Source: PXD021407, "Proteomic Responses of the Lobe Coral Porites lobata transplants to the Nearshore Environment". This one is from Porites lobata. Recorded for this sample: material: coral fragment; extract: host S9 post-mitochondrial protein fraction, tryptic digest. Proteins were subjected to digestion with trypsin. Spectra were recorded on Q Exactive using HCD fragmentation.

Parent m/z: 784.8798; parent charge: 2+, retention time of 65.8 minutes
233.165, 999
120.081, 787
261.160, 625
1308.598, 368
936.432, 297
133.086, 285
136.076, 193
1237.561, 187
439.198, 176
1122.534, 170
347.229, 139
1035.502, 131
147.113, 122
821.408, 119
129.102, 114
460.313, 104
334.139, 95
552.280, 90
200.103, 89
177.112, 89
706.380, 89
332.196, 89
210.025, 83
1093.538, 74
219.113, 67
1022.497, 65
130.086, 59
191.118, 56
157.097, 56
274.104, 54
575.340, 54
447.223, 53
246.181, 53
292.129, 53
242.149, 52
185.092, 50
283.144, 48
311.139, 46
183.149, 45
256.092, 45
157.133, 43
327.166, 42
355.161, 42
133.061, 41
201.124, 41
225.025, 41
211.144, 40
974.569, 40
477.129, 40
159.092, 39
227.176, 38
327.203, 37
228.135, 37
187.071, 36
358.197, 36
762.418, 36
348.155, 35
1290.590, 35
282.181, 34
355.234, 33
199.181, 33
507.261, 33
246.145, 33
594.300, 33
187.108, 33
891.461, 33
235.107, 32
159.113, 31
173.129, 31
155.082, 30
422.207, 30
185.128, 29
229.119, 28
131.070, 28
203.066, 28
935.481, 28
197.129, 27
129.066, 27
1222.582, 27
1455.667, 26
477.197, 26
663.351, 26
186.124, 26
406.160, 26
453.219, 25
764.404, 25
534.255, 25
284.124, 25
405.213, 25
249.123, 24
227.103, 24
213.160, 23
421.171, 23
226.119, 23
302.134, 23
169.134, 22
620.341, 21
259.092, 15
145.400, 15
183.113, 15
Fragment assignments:
147.113 y1 +K
246.181 y2 +V
347.229 y3 +T
460.313 y4 +L
575.340 y5 +D
706.380 y6 +M
821.408 y7 +D
936.432 y8 +D
1035.502 y9 +V
1122.534 y10 +S
1237.561 y11 +D
1308.598 y12 +A
1455.667 y13 +F
261.160 b2 +LF
332.196 b3 +A
447.223 b4 +D
534.255 b5 +S
129.102 y1-H2O
130.086 y1-NH3
1290.590 y12-H2O
233.165 a2
159.113 int(SV-CO)
173.129 int(TV-CO)
183.113 int(TV-H2O)
187.071 int(AD)
187.108 int(SV)
191.118 int(FA-CO)
201.124 int(TV)
203.066 int(DS)
219.113 int(FA)
229.119 int(DL)
256.092 int(ADS-H2O)
274.104 int(ADS)
284.124 int(DSV-H2O)
302.134 int(DSV)
334.139 int(FAD)
421.171 int(FADS)
477.129 int(DDMD)
120.081 immonium F
Possible peptides:
- LFADSVDDMDLTVK, near certain
Molecular formula: C68H109N15O25S; Bond coverage: 13 of 13; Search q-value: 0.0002; Neutral mass: 1567.745 Da; Order taken from the database: none
Apparently also in the isolation window: SPYEAMEVIQSGMK (2+, m/z 785.37): b2 185.092, b3 348.155, y4 422.207, b4 477.197, y6 663.351, y7 762.418, y8 891.461, y9 1022.497, y10 1093.538, y11 1222.582